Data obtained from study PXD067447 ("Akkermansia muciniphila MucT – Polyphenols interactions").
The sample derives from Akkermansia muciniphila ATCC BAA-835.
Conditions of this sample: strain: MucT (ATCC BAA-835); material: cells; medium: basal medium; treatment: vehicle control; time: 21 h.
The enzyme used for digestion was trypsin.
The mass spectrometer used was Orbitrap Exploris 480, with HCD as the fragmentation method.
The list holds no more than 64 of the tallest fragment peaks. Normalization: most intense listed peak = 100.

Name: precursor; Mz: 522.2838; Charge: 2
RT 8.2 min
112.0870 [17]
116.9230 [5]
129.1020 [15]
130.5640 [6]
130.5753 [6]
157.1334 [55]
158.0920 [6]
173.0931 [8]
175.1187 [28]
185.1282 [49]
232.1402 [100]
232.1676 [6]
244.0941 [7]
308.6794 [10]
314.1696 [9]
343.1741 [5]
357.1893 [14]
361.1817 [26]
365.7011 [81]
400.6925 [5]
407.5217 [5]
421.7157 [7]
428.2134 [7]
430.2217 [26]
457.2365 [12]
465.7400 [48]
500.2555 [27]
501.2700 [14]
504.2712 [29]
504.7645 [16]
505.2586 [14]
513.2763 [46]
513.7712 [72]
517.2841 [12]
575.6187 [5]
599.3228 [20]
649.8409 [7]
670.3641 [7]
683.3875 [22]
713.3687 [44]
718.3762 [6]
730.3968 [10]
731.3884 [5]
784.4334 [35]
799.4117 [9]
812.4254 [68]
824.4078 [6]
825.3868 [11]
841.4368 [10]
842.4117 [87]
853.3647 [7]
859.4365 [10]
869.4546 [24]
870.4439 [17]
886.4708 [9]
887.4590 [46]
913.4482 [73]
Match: LAENVREGR, probability 99%
Mods: none; Elemental formula: C42H74N16O15; Calculated monoisotopic mass: 1042.5520 Da; Mass error: +1.0 ppm; Backbone bonds with an ion: 8 of 8; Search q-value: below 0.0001; Taxon: Akkermansia muciniphila; Precursor neutral mass: 1042.553 Da
Peaks accounted for: imm(R-NH3) at 112.0870, a2 at 157.1334, y1-NH3 at 158.0920, y1 at 175.1187, b2 at 185.1282, y2 at 232.1402, int EN at 244.0941, y5 2+ at 308.6794, b3 at 314.1696, y3-H2O at 343.1741, y6-NH3 2+ at 357.1893, y3 at 361.1817, y6 2+ at 365.7011, b4 at 428.2134, y7 2+ at 430.2217, y8 2+ at 465.7400, y4-NH3 at 500.2555, precursor-H2O 2+ at 513.2763, precursor-NH3 2+ at 513.7712, y4 at 517.2841, y5-NH3 at 599.3228, b6 at 683.3875, y6-NH3 at 713.3687, y6 at 730.3968, a7 at 784.4334, b7 at 812.4254, y7-NH3 at 842.4117, y7 at 859.4365, b8 at 869.4546, y8-NH3 at 913.4482